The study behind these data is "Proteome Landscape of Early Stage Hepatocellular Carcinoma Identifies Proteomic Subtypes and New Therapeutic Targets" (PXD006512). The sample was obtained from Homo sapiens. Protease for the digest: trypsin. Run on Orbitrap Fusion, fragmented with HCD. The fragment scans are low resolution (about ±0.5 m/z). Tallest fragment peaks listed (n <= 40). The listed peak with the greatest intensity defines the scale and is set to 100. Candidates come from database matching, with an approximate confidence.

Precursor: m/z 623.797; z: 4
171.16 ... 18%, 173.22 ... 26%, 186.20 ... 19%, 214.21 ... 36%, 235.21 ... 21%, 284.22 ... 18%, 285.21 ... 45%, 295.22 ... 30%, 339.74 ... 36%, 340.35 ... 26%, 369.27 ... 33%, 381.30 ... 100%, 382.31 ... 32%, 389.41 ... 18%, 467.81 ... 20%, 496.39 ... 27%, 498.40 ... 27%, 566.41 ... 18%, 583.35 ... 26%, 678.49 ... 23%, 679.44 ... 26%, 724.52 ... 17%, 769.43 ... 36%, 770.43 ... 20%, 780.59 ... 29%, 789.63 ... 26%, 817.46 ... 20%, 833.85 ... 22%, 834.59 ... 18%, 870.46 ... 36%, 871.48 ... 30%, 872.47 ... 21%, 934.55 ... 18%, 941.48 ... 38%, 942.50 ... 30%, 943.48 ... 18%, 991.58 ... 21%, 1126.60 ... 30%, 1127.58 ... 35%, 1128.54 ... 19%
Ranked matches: no peptide assigned